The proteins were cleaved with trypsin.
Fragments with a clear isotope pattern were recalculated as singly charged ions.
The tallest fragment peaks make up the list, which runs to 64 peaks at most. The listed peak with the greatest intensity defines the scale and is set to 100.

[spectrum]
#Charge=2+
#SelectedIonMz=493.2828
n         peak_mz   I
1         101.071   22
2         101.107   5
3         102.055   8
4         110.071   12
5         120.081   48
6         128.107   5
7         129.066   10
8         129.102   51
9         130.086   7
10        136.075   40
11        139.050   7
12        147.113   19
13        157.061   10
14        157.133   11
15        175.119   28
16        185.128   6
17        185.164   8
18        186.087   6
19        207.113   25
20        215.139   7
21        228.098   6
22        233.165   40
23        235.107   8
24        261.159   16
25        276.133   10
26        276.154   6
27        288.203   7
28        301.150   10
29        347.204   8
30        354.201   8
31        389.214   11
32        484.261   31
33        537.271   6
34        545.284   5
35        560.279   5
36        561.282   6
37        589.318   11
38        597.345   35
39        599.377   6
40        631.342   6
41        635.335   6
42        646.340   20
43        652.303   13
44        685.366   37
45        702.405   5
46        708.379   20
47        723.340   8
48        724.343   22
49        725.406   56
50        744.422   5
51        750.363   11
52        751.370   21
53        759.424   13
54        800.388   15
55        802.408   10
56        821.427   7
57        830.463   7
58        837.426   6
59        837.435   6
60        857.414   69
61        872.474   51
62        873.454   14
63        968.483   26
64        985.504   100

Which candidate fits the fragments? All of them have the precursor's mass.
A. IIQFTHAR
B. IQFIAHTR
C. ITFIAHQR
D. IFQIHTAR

D, IFQIHTAR. b and y ion matches: 4 for A, 6 for B, 3 for C and 8 for D.

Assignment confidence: almost certain
Annotated peaks: imm. Q = 101.07 | imm. H = 110.07 | imm. F = 120.08 | y1 = 175.12 | a2 = 233.17 | b2 = 261.16 | y3 = 347.20 | y6-H2O^2+ = 354.20 | b3 = 389.21 | y4 = 484.26 | y5 = 597.35 | y6-NH3 = 708.38 | y6 = 725.41 | y7 = 872.47